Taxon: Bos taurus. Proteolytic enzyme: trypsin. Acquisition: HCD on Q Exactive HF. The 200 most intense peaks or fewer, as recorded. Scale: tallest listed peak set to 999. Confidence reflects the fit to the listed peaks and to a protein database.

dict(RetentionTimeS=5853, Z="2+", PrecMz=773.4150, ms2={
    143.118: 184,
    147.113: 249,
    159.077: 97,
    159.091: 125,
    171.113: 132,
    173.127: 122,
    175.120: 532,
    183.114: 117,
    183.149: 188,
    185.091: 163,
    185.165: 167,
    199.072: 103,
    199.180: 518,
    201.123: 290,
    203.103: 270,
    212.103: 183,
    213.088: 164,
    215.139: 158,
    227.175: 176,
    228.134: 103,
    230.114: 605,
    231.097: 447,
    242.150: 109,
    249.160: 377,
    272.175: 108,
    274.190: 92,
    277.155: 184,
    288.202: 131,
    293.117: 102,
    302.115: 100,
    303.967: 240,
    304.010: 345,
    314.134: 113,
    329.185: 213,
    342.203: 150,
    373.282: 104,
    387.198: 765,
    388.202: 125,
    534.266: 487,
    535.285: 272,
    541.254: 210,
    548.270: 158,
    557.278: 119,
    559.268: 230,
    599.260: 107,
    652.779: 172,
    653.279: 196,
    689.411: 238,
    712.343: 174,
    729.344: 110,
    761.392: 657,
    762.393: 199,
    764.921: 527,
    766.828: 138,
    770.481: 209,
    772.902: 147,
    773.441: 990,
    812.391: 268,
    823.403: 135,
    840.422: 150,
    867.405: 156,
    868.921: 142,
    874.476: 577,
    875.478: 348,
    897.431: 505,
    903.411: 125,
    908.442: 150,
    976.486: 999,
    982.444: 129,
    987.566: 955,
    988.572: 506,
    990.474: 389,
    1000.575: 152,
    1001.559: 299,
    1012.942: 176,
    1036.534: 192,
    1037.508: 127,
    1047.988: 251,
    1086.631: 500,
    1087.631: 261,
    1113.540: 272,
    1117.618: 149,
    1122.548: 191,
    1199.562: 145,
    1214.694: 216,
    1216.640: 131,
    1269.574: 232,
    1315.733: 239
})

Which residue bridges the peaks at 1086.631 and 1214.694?
The interval measures 128.063 and matches glutamine (Q), residue mass 128.059.

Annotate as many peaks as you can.
y1 175.12
y3 387.20
y4 534.27
y6 761.39
y7 874.48
y8 987.57
y9 1086.63
y10 1214.69
y11 1315.73
b2 231.10
b5 559.27
b2-H2O 213.09
b3-H2O 314.13
b5-H2O 541.25
a2 203.10
y3 M+1 388.20
y6 M+1 762.39
y7 M+1 875.48
y8 M+1 988.57
y9 M+1 1087.63

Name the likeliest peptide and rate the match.
TETQVLLNLFPDR
Est. probability: 0.99

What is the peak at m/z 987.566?
m/z 987.566 = y8; the last 8 residues (LLNLFPDR), charge 1+.